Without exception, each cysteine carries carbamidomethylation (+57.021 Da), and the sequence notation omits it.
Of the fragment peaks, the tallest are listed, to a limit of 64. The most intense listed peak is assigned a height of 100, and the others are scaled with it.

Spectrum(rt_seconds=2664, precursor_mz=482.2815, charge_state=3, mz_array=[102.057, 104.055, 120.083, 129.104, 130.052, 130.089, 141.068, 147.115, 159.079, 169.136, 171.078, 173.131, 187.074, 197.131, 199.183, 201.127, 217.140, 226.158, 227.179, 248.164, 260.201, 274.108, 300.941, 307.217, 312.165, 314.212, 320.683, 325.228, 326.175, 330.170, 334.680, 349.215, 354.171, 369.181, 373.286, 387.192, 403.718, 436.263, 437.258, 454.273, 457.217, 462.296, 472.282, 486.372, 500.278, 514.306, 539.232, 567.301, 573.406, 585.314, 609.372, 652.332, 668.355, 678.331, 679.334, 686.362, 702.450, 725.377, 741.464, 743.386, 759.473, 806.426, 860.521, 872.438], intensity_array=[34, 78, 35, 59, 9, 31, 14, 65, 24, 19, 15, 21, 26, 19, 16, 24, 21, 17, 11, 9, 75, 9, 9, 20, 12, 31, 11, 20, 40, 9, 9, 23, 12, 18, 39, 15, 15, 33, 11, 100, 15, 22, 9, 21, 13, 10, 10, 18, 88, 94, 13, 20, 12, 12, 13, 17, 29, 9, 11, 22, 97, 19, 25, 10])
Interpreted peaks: {"imm E": 102.06, "imm M": 104.06, "y1-18": 129.10, "y1-17": 130.09, "internal-TG-18": 141.07, "y1": 147.12, "internal-TG": 159.08, "internal-PV-28": 169.14, "internal-SL-28": 173.13, "internal-GE": 187.07, "internal-PV": 197.13, "internal-LI-28": 199.18, "internal-SL": 201.13, "b2": 226.16, "internal-LI": 227.18, "y2": 260.20, "internal-GES": 274.11, "b3-18": 307.22, "internal-SLI": 314.21, "b3": 325.23, "internal-PVE": 326.18, "internal-ESL": 330.17, "b6-18^2": 334.68, "y3": 373.29, "internal-GESL": 387.19, "b4-18": 436.26, "b4": 454.27, "internal-PVEM": 457.22, "y4": 486.37, "b5-18": 567.30, "y5": 573.41, "b5": 585.31, "b6-18": 668.36, "b6": 686.36, "y6": 702.45, "b7-18": 725.38, "y7-18": 741.46, "b7": 743.39, "y7": 759.47, "y8": 860.52, "b8": 872.44}
Peptide call: KPVEMTGESLIIK, 0.99
Modifications: none
Observed mass: 1443.823 Da

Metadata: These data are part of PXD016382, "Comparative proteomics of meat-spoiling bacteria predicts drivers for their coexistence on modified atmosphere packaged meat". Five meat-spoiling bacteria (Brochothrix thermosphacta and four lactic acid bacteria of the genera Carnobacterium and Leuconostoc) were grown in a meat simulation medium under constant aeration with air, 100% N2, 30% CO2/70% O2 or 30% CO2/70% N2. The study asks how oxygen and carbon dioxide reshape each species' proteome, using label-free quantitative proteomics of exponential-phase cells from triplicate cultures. Cleavage enzyme: trypsin. Instrument: Q Exactive HF-X, HCD.